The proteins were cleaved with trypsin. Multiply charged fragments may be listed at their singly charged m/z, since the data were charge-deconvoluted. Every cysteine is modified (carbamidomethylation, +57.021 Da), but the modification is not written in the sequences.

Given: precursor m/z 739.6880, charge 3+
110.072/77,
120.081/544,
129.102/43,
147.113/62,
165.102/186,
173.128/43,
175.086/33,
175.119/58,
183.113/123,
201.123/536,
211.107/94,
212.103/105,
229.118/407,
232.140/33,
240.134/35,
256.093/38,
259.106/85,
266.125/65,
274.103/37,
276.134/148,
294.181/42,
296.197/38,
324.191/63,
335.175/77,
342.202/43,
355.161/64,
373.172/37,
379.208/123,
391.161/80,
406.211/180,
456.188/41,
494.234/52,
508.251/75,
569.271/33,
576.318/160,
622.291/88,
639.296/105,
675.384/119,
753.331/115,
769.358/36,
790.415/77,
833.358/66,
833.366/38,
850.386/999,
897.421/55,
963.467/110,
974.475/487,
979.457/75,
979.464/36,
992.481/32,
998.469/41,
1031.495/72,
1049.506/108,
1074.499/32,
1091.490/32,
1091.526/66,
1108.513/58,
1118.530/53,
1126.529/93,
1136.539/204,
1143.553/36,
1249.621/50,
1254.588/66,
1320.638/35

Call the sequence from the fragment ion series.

Converting the precursor at m/z 739.6880 (3+) to neutral mass gives 2216.042 Da.

Series: y; read from: C-terminus; start: water plus a proton (19.018):
y1 175.119: +156.101 = R
y2 232.140: +57.021 = G
y3 379.208: +147.068 = F
y4 508.251: +129.043 = E
y5 639.296: +131.045 = M
y6 753.331: +114.035 = N
y7 850.386: +97.055 = P
y8 963.467: +113.081 = L/I
y9 1091.526: +128.059 = Q
y11 1320.638: +229.112 = possibly Q + T (order not shown)
Difference between MH+ and the last y ion: 896.41 = a gap, not read here

Here is the b series, read from the N-terminus and starting from a proton (1.007):
b2 276.134: +275.127 = possibly F + Q, or K + M(+15.99) (order not shown)
b3 391.161: +115.027 = D
b 769.358: +378.197 = a gap, not read here
b 897.421: +128.063 = Q
b 998.469: +101.048 = T
b 1126.529: +128.060 = Q
b 1254.588: +128.059 = Q

What the steps support is [gap 275.127]D[gap 378.197]QTQQLPNMEFGR; they leave the rest open. L is written for L/I.

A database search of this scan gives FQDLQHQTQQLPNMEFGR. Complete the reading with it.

- FQ: calculated 275.127, observed 275.127
- LQH: calculated 378.202, observed 378.197
Whole peptide: calculated 2216.043 Da, measured 2216.042.

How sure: 0.99
What each peak is:
- 110.07: immonium H
- 120.08: immonium F
- 175.12: y1
- 201.12: internal DL-CO
- 212.10: internal PN
- 229.12: internal DL
- 232.14: y2
- 259.11: b2-NH3
- 266.13: internal QH
- 276.13: b2
- 379.21: y3
- 391.16: b3
- 494.23: internal DLQH
- 508.25: y4
- 639.30: y5
- 753.33: y6
- 769.36: b6
- 833.36: y7-NH3
- 850.39: y7
- 897.42: b7
- 963.47: y8
- 998.47: b8
- 1074.50: y9-NH3
- 1091.53: y9
- 1108.51: b9-H2O
- 1126.53: b9
- 1254.59: b10
- 1320.64: y11